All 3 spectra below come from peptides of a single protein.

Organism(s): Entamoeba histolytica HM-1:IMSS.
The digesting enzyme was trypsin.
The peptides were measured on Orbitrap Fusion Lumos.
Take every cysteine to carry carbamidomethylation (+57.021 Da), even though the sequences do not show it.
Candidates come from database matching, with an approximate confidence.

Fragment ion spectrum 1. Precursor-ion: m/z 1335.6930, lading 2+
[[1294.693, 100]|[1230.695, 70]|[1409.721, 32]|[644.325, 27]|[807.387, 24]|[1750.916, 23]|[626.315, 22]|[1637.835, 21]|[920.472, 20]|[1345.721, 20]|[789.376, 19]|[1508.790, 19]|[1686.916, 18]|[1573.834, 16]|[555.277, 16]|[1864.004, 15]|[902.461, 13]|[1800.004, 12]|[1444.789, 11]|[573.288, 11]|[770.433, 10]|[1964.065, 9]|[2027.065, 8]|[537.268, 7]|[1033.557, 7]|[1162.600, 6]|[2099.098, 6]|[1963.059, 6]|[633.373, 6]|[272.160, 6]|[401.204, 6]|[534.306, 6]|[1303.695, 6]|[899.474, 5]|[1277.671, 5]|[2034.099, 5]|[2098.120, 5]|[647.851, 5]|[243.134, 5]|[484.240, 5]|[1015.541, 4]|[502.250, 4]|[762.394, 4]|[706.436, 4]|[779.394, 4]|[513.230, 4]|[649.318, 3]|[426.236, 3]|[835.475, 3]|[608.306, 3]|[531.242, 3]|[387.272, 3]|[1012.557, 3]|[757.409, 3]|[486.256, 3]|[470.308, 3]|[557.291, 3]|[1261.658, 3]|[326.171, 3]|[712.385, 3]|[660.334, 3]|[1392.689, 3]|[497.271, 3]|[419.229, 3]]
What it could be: {"SALETAAYLLEVDPGQLEHVM[Oxidation]LVR": "very high"}
Explained peaks:
387.27 → y3
534.31 → y4
633.37 → y5
770.43 → y6
899.47 → y7
1012.56 → y8
1294.69 → y11
1409.72 → y12
1508.79 → y13
1637.84 → y14
1750.92 → y15
1864.00 → y16
2027.07 → y17
272.16 → b3
401.20 → b4
502.25 → b5
573.29 → b6
644.33 → b7
807.39 → b8
920.47 → b9
1033.56 → b10
1162.60 → b11
1261.66 → b12
470.31 → y4-CH4SO
706.44 → y6-CH4SO
835.48 → y7-CH4SO
1230.70 → y11-CH4SO
1277.67 → y11-NH3
1345.72 → y12-CH4SO
1392.69 → y12-NH3
1444.79 → y13-CH4SO
1573.83 → y14-CH4SO
1686.92 → y15-CH4SO
1800.00 → y16-CH4SO
1963.06 → y17-CH4SO
2034.10 → y18-CH4SO
484.24 → b5-H2O
555.28 → b6-H2O
626.32 → b7-H2O
789.38 → b8-H2O
902.46 → b9-H2O
1015.54 → b10-H2O
779.39 → a8
1303.70 → p-CH4SO++
243.13 → int. LE
419.23 → int. AAYL
1964.07 → y17-CH4SO isotope

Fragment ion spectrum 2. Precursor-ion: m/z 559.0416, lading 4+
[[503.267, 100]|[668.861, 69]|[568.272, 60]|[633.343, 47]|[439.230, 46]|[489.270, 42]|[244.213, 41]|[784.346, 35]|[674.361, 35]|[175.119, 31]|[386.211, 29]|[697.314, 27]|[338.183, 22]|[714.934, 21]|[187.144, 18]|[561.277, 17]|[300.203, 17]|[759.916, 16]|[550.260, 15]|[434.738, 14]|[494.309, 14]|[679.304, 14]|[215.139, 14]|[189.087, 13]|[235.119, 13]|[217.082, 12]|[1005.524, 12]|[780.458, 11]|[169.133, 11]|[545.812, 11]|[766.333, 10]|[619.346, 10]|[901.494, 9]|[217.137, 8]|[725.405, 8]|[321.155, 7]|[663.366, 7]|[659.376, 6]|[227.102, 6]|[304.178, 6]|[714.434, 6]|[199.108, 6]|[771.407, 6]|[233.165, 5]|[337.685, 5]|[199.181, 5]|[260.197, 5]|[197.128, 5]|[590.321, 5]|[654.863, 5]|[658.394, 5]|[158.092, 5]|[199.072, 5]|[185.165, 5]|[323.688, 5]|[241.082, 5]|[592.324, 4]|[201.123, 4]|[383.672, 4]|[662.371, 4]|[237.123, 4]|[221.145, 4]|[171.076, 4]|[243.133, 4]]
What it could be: {"FRQELPPHIFALSEETYR": "very high"}
Explained peaks:
175.12 → y1
338.18 → y2
439.23 → y3
568.27 → y4
697.31 → y5
784.35 → y6
304.18 → b2
561.28 → b4
674.36 → b5
337.69 → b5++
386.21 → b6++
434.74 → b7++
1005.52 → b8
503.27 → b8++
633.34 → b10++
668.86 → b11++
725.41 → b12++
158.09 → y1-NH3
321.16 → y2-NH3
550.26 → y4-H2O
679.30 → y5-H2O
766.33 → y6-H2O
383.67 → y6-H2O++
759.92 → b13-H2O++
189.09 → int. SE-CO
199.07 → int. SE-H2O
201.12 → int. LS
215.14 → int. EL-CO
217.08 → int. SE
235.12 → int. PH
243.13 → int. EL
592.32 → int. PPHIF
663.37 → int. PPHIFA

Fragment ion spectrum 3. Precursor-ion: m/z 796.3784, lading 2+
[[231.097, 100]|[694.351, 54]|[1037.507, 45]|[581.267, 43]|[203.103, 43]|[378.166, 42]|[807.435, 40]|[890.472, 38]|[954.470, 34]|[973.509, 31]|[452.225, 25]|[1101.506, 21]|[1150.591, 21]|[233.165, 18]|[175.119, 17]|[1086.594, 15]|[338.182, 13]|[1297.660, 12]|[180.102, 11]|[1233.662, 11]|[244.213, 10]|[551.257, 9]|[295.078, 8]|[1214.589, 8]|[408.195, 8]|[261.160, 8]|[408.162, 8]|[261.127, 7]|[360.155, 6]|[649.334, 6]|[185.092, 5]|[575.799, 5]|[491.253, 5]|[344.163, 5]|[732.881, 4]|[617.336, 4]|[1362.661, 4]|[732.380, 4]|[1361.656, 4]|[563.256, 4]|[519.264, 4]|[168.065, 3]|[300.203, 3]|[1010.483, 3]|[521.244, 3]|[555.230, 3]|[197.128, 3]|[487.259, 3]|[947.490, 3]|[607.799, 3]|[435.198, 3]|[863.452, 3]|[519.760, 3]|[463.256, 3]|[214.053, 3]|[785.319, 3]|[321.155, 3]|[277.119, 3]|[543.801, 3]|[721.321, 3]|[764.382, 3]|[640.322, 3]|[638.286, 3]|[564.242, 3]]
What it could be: {"TEFLM[Oxidation]M[Oxidation]LLENYR": "very high"}
Explained peaks:
175.12 → y1
338.18 → y2
452.23 → y3
581.27 → y4
694.35 → y5
807.44 → y6
954.47 → y7
1101.51 → y8
551.26 → y8++
1214.59 → y9
607.80 → y9++
1361.66 → y10
231.10 → b2
378.17 → b3
491.25 → b4
638.29 → b5
785.32 → b6
321.16 → y2-NH3
435.20 → y3-NH3
563.26 → y4-H2O
564.24 → y4-NH3
890.47 → y7-CH4SO
1037.51 → y8-CH4SO
1150.59 → y9-CH4SO
575.80 → y9-CH4SO++
1297.66 → y10-CH4SO
360.16 → b3-H2O
721.32 → b6-CH4SO
947.49 → b8-CH4SO
203.10 → a2
463.26 → a4
764.38 → p-CH4SO++
233.17 → int. FL-CO
261.13 → int. LM[Oxidation]
261.16 → int. FL
277.12 → int. EF
295.08 → int. M[Oxidation]M[Oxidation]
408.16 → int. LM[Oxidation]M[Oxidation]
408.20 → int. FLM[Oxidation]
521.24 → int. LM[Oxidation]M[Oxidation]L
555.23 → int. FLM[Oxidation]M[Oxidation]
1362.66 → y10 isotope

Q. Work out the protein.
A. Unconventional myosin IB (EHI_110810, C4LUC7).

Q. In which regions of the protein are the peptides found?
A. FRQELPPHIFALSEETYR (90-107), SALETAAYLLEVDPGQLEHVMLVR (314-337), TEFLMMLLENYR (873-884).

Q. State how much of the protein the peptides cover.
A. They cover 5% of the protein, 54 of its 1049 residues.